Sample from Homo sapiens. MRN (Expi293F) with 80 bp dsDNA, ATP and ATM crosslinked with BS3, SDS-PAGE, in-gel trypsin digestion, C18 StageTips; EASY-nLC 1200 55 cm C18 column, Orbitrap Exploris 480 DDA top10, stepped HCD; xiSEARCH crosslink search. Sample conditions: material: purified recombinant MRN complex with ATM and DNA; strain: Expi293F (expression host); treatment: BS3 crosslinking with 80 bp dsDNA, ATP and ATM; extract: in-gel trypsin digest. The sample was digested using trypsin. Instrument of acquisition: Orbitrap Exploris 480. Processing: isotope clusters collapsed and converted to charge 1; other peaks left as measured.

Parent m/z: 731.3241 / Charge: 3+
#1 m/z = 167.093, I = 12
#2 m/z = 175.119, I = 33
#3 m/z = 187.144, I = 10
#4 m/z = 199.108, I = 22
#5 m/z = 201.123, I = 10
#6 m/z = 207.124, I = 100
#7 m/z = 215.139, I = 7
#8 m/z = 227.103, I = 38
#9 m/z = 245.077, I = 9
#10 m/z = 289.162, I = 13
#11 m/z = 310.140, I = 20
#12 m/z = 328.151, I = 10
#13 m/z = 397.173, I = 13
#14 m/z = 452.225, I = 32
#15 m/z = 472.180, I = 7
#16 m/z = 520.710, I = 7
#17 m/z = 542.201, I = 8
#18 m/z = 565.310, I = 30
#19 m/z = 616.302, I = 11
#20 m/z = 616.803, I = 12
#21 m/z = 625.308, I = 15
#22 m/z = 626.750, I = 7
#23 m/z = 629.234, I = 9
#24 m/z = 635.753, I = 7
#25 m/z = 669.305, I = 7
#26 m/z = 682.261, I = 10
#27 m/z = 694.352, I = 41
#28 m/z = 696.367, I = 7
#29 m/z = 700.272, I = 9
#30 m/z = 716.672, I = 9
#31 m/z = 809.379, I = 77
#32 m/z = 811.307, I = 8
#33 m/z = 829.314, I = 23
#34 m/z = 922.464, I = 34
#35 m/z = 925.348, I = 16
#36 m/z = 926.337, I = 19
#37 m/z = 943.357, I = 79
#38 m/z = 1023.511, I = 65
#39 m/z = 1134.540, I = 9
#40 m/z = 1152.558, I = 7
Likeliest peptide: EMSH(cam)SAENPETLDEIYNR, probability 0.45 or EM(cam)SHSAENPETLDEIYNR, probability 0.15 or E(cam)MSHSAENPETLDEIYNR, probability 0.05 or (cam)-EMSHSAENPETLDEIYNR, probability 0.05 or anything else, probability 0.30
Too few site-determining ions to place the modification firmly.
Annotation (best match): 175.119 y_1 | 187.144 int(TL-CO) | 199.108 int(PE-CO) | 215.139 int(TL) | 227.103 int(PE) | 245.077 int(DE) | 289.162 y_2 | 310.140 int(PET-H2O) | 328.151 int(PET) | 452.225 y_3 | 472.180 b_8^2+ | 520.710 b_9^2+ | 542.201 b_4 | 565.310 y_4 | 616.302 y_10-H2O^2+ | 616.803 y_10-H2O^2+ isotope | 625.308 y_10^2+ | 626.750 b_11-H2O^2+ | 629.234 b_5 | 635.753 b_11^2+ | 682.261 b_6-H2O | 694.352 y_5 | 700.272 b_6 | 809.379 y_6 | 811.307 b_7-H2O | 829.314 b_7 | 922.464 y_7 | 925.348 b_8-H2O | 926.337 b_8-NH3 | 943.357 b_8 | 1023.511 y_8 | 1134.540 y_9-H2O | 1152.558 y_9